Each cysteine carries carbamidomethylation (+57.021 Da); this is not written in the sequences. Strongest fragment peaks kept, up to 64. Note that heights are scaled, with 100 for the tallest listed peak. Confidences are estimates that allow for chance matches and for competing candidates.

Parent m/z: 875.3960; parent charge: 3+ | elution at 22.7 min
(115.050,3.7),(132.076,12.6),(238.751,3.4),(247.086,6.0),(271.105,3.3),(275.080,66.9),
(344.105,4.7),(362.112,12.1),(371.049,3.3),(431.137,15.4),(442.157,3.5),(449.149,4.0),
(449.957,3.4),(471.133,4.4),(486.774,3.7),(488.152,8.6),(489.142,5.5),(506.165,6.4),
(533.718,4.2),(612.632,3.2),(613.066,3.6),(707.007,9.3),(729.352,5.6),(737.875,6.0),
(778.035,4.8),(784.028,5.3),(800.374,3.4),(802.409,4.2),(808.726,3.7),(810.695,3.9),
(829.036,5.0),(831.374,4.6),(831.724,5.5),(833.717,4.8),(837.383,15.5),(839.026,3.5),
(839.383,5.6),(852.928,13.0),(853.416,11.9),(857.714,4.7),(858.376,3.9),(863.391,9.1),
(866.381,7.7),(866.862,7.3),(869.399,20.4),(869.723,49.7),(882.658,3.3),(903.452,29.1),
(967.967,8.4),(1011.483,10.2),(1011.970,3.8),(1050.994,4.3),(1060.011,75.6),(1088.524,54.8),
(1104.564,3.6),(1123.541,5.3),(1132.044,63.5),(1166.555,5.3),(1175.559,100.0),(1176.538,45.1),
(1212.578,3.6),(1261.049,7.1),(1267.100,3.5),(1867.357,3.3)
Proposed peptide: NCSSGPSETTESNTAEGERTPLTAK
Match probability: 90%
Precursor error: -0.2 ppm
Backbone bonds with an ion: 12 of 24
Neutral mass: 2623.166 Da
Fragment matches:
- 486.77: y9++
- 737.88: y14++
- 802.41: y15++
- 852.93: y16++
- 903.45: y17++
- 967.97: y18++
- 1011.48: y19++
- 1060.01: y20++
- 1088.52: y21++
- 1132.04: y22++
- 1175.56: y23++
- 837.38: y24+++
- 275.08: b2
- 362.11: b3
- 449.15: b4
- 506.17: b5
- 729.35: y14-NH3++
- 1050.99: y20-H2O++
- 1123.54: y22-NH3++
- 1166.56: y23-H2O++
- 344.11: b3-H2O
- 431.14: b4-H2O
- 488.15: b5-H2O
- 489.14: b5-NH3
- 247.09: a2
- 869.40: precursor-H2O+++
- 869.72: precursor-NH3+++

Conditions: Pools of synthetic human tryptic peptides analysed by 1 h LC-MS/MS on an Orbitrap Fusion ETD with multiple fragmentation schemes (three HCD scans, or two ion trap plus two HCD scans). The sample: run type: standard. Fragmentation: HCD. No biological sample was used; the peptides were synthesised.